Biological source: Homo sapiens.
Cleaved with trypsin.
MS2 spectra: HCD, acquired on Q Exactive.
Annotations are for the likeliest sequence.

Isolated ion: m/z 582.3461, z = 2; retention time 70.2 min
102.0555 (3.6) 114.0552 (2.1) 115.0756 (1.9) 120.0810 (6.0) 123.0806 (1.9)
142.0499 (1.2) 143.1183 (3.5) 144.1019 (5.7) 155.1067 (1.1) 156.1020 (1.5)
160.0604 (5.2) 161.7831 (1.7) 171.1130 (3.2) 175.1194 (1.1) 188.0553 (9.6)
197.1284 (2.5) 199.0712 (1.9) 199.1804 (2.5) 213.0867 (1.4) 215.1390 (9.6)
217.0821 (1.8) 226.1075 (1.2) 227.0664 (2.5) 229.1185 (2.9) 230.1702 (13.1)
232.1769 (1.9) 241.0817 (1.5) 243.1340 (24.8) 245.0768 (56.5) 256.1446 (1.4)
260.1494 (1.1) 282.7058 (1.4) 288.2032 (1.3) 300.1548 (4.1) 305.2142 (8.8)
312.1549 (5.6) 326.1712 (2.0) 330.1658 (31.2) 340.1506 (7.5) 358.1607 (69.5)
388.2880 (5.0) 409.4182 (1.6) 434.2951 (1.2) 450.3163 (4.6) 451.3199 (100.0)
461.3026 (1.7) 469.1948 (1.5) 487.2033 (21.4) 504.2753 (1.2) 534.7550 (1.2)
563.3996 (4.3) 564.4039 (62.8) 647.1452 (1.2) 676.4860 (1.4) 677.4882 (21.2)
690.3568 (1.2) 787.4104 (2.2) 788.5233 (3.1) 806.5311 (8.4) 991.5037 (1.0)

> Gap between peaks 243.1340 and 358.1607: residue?
The step is 115.0267; aspartate (D) has residue mass 115.0269 and matches it.

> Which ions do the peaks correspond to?
| m/z | ion |
|---|---|
| 102.0555 | a1 |
| 215.1390 | a2 |
| 217.0821 | DE-CO internal |
| 227.0664 | DE-H2O internal |
| 229.1185 | ID internal |
| 243.1340 | b2 |
| 245.0768 | DE internal |
| 305.2142 | intact tag |
| 330.1658 | a3 |
| 340.1506 | b3-H2O |
| 358.1607 | b3 |
| 434.2951 | y1-NH3 |
| 451.3199 | y1 |
| 469.1948 | b4-H2O |
| 487.2033 | b4 |
| 564.4039 | y2 |
| 677.4882 | y3 |
| 788.5233 | y4-H2O |
| 806.5311 | y4 |

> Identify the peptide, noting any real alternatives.
  EIDELIK[TMTpro] - 95%